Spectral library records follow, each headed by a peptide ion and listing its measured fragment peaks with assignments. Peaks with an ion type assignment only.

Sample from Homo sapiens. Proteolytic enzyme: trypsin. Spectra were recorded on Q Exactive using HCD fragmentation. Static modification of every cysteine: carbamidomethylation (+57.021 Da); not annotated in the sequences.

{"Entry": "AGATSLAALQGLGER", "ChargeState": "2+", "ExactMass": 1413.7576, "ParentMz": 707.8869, "mz_values": [129.07, 155.08, 173.09, 175.12, 200.10, 201.12, 212.10, 230.11, 283.14, 301.15, 361.18, 370.17, 483.26, 531.29, 554.29, 625.33, 642.32, 659.35, 772.43, 843.47, 914.51, 1027.59, 1114.62, 1215.68], "intensity_values": [9, 10, 6, 20, 12, 7, 12, 7, 10, 9, 13, 10, 12, 34, 8, 6, 8, 29, 43, 76, 100, 34, 37, 8], "assignment": ["b2", "int AT-H2O", "int AT", "y1", "b3", "int SL", "int GAT-H2O", "int GAT", "b4-H2O", "b4", "y3", "b5-H2O", "b6-H2O", "y5", "b7-H2O", "b8-H2O", "y6-NH3", "y6", "y7", "y8", "y9", "y10", "y11", "y12"]}
Confidence in the match: 99%